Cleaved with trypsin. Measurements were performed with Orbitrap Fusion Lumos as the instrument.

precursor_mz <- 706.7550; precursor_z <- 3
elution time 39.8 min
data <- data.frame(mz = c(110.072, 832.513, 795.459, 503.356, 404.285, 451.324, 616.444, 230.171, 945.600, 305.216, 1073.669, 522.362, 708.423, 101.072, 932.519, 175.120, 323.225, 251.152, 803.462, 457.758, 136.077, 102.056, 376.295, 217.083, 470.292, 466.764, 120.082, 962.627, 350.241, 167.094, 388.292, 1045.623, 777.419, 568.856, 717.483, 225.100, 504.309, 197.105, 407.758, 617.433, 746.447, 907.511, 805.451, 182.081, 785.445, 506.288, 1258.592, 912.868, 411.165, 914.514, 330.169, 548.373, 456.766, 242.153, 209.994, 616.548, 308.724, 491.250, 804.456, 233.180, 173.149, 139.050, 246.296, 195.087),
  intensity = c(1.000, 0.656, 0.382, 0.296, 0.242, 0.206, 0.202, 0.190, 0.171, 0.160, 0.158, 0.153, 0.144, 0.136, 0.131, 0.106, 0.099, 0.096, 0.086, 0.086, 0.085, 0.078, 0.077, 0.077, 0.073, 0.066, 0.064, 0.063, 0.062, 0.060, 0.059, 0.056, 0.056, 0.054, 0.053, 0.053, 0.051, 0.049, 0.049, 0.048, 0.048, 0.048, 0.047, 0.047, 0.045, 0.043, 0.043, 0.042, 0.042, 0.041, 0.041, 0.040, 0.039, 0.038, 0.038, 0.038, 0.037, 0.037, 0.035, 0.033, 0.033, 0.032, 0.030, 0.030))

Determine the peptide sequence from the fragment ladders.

The 3+ precursor ion, m/z 706.7550, has neutral mass 2117.243 Da.

The y series goes from the C-terminus, and its starting value is water plus a proton (19.018):
y1 451.324: +432.306 = K(+304.21)
y2 522.362: +71.038 = A
y 708.423: +186.061 = a gap that could be W, or A + D, or E + G
y 795.459: +87.036 = S
y 932.519: +137.060 = H
Last y ion to whole peptide (MH+): 1185.73 = an unassigned stretch

b fragments, read from the N-terminus, starting with one proton (1.007):
b1 404.285: +403.278 = V with the terminal +304.21
b2 503.356: +99.071 = V
b3 616.444: +113.088 = L/I
b4 717.483: +101.039 = T
b5 832.513: +115.030 = D
b6 945.600: +113.087 = L/I
b7 1073.669: +128.069 = Q

Given the precursor mass, the b ion at 1073.669 and the y ion at 932.519 break bonds that are 113.07 apart: L/I

What the steps support is [TMTpro]-VVLTDLQLHS[186.061]AK[TMTpro]; they leave the rest open. Leu and Ile weigh the same, so both are written L.

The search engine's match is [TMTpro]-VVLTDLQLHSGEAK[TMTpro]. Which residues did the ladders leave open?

186.061 = GE (calculated 186.064)
Peptide mass: 2117.234 Da (calculated).

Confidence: almost certain
Ion assignments:
Imm-H: 110.072
b5: 832.513
y5: 795.459
b2: 503.356
b1: 404.285
y1: 451.324
b3: 616.444
b6: 945.600
whole tag: 305.216
b7: 1073.669
y2: 522.362
y4: 708.423
Imm-Q: 101.072
y6: 932.519
int. LH: 251.152
y6-H2O 2+: 457.758
Imm-E: 102.056
a1: 376.295
int. TD: 217.083
y6 2+: 466.764
b4: 717.483
int. HS: 225.100
int. HS-CO: 197.105
int. HSGE: 411.165
y6-H2O: 914.514
int. LTD: 330.169
int. LQ: 242.153